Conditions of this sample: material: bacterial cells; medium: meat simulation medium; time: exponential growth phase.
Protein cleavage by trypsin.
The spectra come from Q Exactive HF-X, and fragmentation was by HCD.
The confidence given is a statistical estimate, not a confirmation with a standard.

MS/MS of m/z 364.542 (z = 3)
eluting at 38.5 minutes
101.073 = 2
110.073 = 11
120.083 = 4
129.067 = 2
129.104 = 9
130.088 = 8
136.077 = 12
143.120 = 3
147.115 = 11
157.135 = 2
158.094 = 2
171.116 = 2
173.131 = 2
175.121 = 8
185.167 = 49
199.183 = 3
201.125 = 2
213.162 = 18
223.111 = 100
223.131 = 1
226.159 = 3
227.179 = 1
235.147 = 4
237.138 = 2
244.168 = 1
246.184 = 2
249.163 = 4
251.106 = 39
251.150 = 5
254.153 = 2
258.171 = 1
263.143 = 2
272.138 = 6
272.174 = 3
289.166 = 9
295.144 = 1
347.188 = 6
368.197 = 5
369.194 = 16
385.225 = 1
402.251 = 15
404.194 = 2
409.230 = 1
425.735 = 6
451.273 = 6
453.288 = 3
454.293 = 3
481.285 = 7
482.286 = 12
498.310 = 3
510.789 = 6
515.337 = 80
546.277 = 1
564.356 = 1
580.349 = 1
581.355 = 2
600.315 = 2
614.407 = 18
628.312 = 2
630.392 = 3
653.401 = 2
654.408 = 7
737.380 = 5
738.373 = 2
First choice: AGILHT[Dehydrated]IDGGR
Posterior probability: 35%
Competing matches: none close
Measured neutral mass: 1090.604 Da
Fragment assignments:
101.073 = 2 "a2"
110.073 = 11 "immonium H"
120.083 = 4 "n/a"
129.067 = 2 "b2"
129.104 = 9 "n/a"
130.088 = 8 "n/a"
136.077 = 12 "n/a"
143.120 = 3 "n/a"
147.115 = 11 "n/a"
157.135 = 2 "n/a"
158.094 = 2 "y1-17"
171.116 = 2 "n/a"
173.131 = 2 "n/a"
175.121 = 8 "y1"
185.167 = 49 "n/a"
199.183 = 3 "n/a"
201.125 = 2 "n/a"
213.162 = 18 "n/a"
223.111 = 100 "n/a"
223.131 = 1 "n/a"
226.159 = 3 "n/a"
227.179 = 1 "n/a"
235.147 = 4 "n/a"
237.138 = 2 "n/a"
244.168 = 1 "n/a"
246.184 = 2 "n/a"
249.163 = 4 "n/a"
251.106 = 39 "n/a"
251.150 = 5 "n/a"
254.153 = 2 "n/a"
258.171 = 1 "n/a"
263.143 = 2 "n/a"
272.138 = 6 "y3-17"
272.174 = 3 "n/a"
289.166 = 9 "y3"
295.144 = 1 "n/a"
347.188 = 6 "n/a"
368.197 = 5 "n/a"
369.194 = 16 "y7^2"
385.225 = 1 "n/a"
402.251 = 15 "n/a"
404.194 = 2 "y4"
409.230 = 1 "n/a"
425.735 = 6 "y8^2"
451.273 = 6 "n/a"
453.288 = 3 "n/a"
454.293 = 3 "n/a"
481.285 = 7 "n/a"
482.286 = 12 "n/a"
498.310 = 3 "n/a"
510.789 = 6 "y10^2"
515.337 = 80 "n/a"
546.277 = 1 "n/a"
564.356 = 1 "n/a"
580.349 = 1 "n/a"
581.355 = 2 "n/a"
600.315 = 2 "y6"
614.407 = 18 "n/a"
628.312 = 2 "n/a"
630.392 = 3 "n/a"
653.401 = 2 "n/a"
654.408 = 7 "n/a"
737.380 = 5 "y7"
738.373 = 2 "n/a"